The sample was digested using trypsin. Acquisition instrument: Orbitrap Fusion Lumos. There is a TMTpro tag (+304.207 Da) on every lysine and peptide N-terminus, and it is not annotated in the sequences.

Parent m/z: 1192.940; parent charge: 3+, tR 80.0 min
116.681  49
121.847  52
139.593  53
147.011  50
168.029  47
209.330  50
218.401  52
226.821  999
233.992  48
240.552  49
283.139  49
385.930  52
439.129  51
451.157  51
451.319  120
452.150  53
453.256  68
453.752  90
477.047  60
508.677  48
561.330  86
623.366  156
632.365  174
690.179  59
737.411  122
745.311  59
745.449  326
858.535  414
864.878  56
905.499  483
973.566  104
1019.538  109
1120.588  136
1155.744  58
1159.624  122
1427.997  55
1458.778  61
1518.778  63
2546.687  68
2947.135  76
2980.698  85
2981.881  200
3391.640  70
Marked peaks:
451.319 → y1
623.366 → y3
737.411 → y4
905.499 → y6
453.256 → y6^2+
1019.538 → y7
1120.588 → y8
561.330 → b2
632.365 → b3
745.449 → b4
858.535 → b5
973.566 → b6
1159.624 → b8
1458.778 → b10
283.139 → int. NPA
Possible sequences:
1) QQALIN[Deamidated]GEWLDANNGEAIDVTNPANGDK (high, 99%)
Modified residues: deamidation on N6
Theoretical neutral mass: 3575.7989 Da
Cleavages seen: 13 of 27
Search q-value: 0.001